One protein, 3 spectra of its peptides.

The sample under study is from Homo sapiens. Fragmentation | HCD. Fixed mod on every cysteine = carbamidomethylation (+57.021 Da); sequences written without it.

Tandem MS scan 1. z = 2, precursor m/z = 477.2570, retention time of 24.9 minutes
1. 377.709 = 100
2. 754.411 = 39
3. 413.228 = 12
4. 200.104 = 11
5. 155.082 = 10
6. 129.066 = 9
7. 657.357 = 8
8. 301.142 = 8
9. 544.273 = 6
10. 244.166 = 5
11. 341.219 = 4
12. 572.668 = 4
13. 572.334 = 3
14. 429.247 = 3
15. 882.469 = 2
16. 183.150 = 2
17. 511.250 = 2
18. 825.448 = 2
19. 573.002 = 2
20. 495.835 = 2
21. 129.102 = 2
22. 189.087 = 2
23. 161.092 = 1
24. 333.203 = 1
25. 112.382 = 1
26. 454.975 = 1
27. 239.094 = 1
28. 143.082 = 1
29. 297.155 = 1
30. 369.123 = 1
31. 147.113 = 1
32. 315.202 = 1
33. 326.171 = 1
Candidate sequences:
1) AGAPLDNAPK, almost certain, 99%
Ions assigned:
1. 377.709 = 100 y7++
2. 754.411 = 39 y7+
3. 413.228 = 12 y8++
4. 200.104 = 11 b3+
5. 155.082 = 10 ?
6. 129.066 = 9 b2+
7. 657.357 = 8 y6+
8. 301.142 = 8 ?
9. 544.273 = 6 y5+
10. 244.166 = 5 y2+
11. 341.219 = 4 ?
12. 572.668 = 4 ?
13. 572.334 = 3 ?
14. 429.247 = 3 y4+
15. 882.469 = 2 y9+
16. 183.150 = 2 ?
17. 511.250 = 2 int(PLDNA)
18. 825.448 = 2 y8+
19. 573.002 = 2 ?
20. 495.835 = 2 ?
21. 129.102 = 2 y1-H2O+
22. 189.087 = 2 ?
23. 161.092 = 1 ?
24. 333.203 = 1 ?
25. 112.382 = 1 ?
26. 454.975 = 1 ?
27. 239.094 = 1 ?
28. 143.082 = 1 ?
29. 297.155 = 1 b4+
30. 369.123 = 1 ?
31. 147.113 = 1 y1+
32. 315.202 = 1 y3+
33. 326.171 = 1 int(PLD)

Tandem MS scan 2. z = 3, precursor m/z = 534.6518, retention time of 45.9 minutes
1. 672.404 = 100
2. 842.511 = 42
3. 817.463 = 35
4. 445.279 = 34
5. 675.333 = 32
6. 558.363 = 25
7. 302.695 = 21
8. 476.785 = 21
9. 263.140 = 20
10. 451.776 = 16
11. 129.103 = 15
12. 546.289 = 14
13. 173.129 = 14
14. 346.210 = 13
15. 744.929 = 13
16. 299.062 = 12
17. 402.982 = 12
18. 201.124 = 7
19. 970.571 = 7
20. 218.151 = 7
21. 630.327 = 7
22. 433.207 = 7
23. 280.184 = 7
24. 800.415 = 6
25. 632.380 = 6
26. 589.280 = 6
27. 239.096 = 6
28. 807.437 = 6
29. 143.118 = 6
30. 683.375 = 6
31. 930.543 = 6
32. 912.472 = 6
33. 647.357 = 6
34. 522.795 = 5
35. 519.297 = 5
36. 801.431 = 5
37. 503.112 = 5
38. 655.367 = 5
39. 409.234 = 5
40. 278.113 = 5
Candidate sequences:
1) IKNYIQGINLVQAK, almost certain, 99%
Ions assigned:
1. 672.404 = 100 y6+
2. 842.511 = 42 y8+
3. 817.463 = 35 b7+
4. 445.279 = 34 y4+
5. 675.333 = 32 ?
6. 558.363 = 25 y5+
7. 302.695 = 21 ?
8. 476.785 = 21 ?
9. 263.140 = 20 ?
10. 451.776 = 16 ?
11. 129.103 = 15 y1-H2O+
12. 546.289 = 14 ?
13. 173.129 = 14 ?
14. 346.210 = 13 y3+
15. 744.929 = 13 y13++
16. 299.062 = 12 ?
17. 402.982 = 12 ?
18. 201.124 = 7 y2-NH3+
19. 970.571 = 7 y9+
20. 218.151 = 7 y2+
21. 630.327 = 7 ?
22. 433.207 = 7 ?
23. 280.184 = 7 ?
24. 800.415 = 6 ?
25. 632.380 = 6 b5+
26. 589.280 = 6 ?
27. 239.096 = 6 ?
28. 807.437 = 6 ?
29. 143.118 = 6 ?
30. 683.375 = 6 ?
31. 930.543 = 6 b8+
32. 912.472 = 6 ?
33. 647.357 = 6 ?
34. 522.795 = 5 b9++
35. 519.297 = 5 b4+
36. 801.431 = 5 ?
37. 503.112 = 5 ?
38. 655.367 = 5 ?
39. 409.234 = 5 b7++
40. 278.113 = 5 int(NY)

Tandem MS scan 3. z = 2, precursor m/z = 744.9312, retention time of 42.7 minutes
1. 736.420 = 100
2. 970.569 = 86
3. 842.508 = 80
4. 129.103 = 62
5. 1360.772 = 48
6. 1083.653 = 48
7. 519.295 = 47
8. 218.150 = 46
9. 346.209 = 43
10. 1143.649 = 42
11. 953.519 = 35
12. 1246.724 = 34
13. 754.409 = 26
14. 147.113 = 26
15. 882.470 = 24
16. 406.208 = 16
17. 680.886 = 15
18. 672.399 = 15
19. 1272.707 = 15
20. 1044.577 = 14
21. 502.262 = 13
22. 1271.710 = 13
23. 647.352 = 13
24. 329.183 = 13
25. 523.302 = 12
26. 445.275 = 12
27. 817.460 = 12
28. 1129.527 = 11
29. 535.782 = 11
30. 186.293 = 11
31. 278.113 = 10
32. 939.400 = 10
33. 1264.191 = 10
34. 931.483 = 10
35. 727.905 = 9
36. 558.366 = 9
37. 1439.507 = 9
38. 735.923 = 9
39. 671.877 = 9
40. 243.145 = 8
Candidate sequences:
1) KNYIQGINLVQAK, almost certain, 99%
Ions assigned:
1. 736.420 = 100 precursor-NH3++
2. 970.569 = 86 y9+
3. 842.508 = 80 y8+
4. 129.103 = 62 y1-H2O+
5. 1360.772 = 48 y12+
6. 1083.653 = 48 y10+
7. 519.295 = 47 b4+
8. 218.150 = 46 y2+
9. 346.209 = 43 y3+
10. 1143.649 = 42 b10+
11. 953.519 = 35 ?
12. 1246.724 = 34 y11+
13. 754.409 = 26 ?
14. 147.113 = 26 y1+
15. 882.470 = 24 ?
16. 406.208 = 16 b3+
17. 680.886 = 15 y12++
18. 672.399 = 15 y6+
19. 1272.707 = 15 b11+ M+1
20. 1044.577 = 14 b9+
21. 502.262 = 13 b4-NH3+
22. 1271.710 = 13 b11+
23. 647.352 = 13 b5+
24. 329.183 = 13 y3-NH3+
25. 523.302 = 12 ?
26. 445.275 = 12 y4+
27. 817.460 = 12 b7+
28. 1129.527 = 11 ?
29. 535.782 = 11 ?
30. 186.293 = 11 ?
31. 278.113 = 10 int(NY)
32. 939.400 = 10 ?
33. 1264.191 = 10 ?
34. 931.483 = 10 b8+
35. 727.905 = 9 ?
36. 558.366 = 9 y5+
37. 1439.507 = 9 ?
38. 735.923 = 9 precursor-H2O++
39. 671.877 = 9 b12++
40. 243.145 = 8 b2+

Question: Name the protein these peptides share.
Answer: Large ribosomal subunit protein bL12m (MRPL12, P52815).

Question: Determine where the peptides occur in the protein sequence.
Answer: AGAPLDNAPK (49-58), IKNYIQGINLVQAK (149-162), KNYIQGINLVQAK (150-162).

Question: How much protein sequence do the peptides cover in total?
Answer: 12% of the sequence (24 out of 198 residues).